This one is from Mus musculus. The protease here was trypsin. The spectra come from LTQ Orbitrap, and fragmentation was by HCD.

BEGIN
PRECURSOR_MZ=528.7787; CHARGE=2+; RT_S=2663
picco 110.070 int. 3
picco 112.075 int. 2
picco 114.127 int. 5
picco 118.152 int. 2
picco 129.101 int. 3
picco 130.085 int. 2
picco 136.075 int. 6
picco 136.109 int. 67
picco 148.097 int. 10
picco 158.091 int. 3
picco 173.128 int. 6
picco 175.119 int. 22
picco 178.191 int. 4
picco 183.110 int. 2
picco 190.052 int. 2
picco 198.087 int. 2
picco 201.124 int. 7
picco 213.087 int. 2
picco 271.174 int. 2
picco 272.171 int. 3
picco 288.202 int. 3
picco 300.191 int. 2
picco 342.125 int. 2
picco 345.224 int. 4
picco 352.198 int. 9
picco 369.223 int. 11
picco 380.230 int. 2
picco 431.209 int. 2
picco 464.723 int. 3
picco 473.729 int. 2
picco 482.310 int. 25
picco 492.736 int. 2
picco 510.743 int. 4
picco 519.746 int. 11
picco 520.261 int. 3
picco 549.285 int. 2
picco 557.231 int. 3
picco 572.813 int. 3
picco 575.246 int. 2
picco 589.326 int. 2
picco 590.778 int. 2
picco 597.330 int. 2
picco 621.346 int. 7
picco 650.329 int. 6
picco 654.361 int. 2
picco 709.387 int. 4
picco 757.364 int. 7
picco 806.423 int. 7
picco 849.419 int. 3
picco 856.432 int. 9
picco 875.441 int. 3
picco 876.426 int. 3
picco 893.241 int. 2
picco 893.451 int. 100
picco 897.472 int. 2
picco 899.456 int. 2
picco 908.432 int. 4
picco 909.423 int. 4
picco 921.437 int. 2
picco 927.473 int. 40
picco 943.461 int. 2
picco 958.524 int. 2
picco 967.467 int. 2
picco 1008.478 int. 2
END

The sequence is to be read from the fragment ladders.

The precursor at m/z 528.7787 with charge 2+ has a neutral mass of 1055.543 Da.

y-ion series, C-terminus onward, starting at 19.018 (water plus a proton):
y1 175.119: +156.101 = R
y2 272.171: +97.052 = P
y3 369.223: +97.052 = P
y4 482.310: +113.087 = L/I
y5 597.330: +115.020 = D
y6 757.364: +160.034 = C(+57.02)
y7 856.432: +99.068 = V
y8 927.473: +71.041 = A
Delta mass, final y ion to intact peptide (MH+): 129.08 = T with the terminal +28.03

b series, N-terminal residue first, counted from a proton (1.007):
b1 130.085: +129.078 = T with the terminal +28.03
b2 201.124: +71.039 = A
b3 300.191: +99.067 = V
b5 575.246: +275.055 = a gap (could be C(+57.02) + D, in either order)

Calculated mass 1055.543 Da; matched peptide (+28.03)-TAVC(+57.02)DIPPR. Telling L from I takes more than these masses.

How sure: 90%
Annotation: 175.119: y1, 272.171: y2, 369.223: y3, 482.310: y4, 597.330: y5, 757.364: y6, 856.432: y7, 927.473: y8, 130.085: b1, 201.124: b2, 300.191: b3, 575.246: b5, 158.091: y1-NH3, 352.198: y3-NH3, 183.110: b2-H2O, 557.231: b5-H2O, 173.128: a2, 520.261: p-NH3^2